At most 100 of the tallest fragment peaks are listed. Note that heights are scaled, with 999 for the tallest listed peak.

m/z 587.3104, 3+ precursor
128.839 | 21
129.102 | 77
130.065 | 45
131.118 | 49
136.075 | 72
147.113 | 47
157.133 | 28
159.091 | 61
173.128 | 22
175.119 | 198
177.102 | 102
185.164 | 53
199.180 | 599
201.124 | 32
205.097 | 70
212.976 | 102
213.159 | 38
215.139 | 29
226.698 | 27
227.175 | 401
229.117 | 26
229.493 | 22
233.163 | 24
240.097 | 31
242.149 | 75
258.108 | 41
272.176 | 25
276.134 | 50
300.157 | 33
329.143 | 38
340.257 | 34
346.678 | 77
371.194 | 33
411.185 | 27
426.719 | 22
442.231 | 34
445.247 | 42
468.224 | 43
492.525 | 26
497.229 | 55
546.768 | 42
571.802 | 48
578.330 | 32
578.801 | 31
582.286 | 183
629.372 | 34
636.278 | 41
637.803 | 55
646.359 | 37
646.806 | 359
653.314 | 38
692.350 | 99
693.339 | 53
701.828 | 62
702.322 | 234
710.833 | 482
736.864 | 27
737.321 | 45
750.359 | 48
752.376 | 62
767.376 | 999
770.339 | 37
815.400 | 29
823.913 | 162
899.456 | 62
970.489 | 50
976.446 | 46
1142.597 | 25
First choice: LLIQEAVWDETMRR, probability 0.99
Molecular formula: C77H126N22O23S | Calculated mass: 1758.9087 Da | Precursor mass error: +0.4 ppm | Backbone bonds with an ion: 9 of 13 | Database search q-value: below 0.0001 | Source protein: Aldehyde dehydrogenase family 16 member A1 (ALDH16A1, A6QR56) | Residues: 309-322 | Stretches of unproven order: W8-D9, E10-R13
What each peak is:
W immonium: 159.09
y1: 175.12
a2: 199.18
b2: 227.18
QE-18 internal: 240.10
IQ internal: 242.15
QE internal: 258.11
EAV internal: 300.16
QEA internal: 329.14
b3: 340.26
y5^2: 346.68
IQE internal: 371.19
IQEA internal: 442.23
y7^2: 497.23
y8^2: 546.77
y9^2: 582.29
y10-18^2: 637.80
y10^2: 646.81
y5: 692.35
y11-18^2: 701.83
y11-17^2: 702.32
y11^2: 710.83
y12^2: 767.38
y13-17^2: 815.40
y13^2: 823.91

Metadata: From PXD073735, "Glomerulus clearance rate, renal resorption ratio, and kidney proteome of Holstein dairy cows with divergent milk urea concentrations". Origin (species): Bos taurus. Conditions of this sample: strain: German Holstein; material: kidney cortex and medulla; medium: total mixed ration, 15% crude protein. Peptides were produced with trypsin as the protease. Mass spectrometer: Q Exactive HF.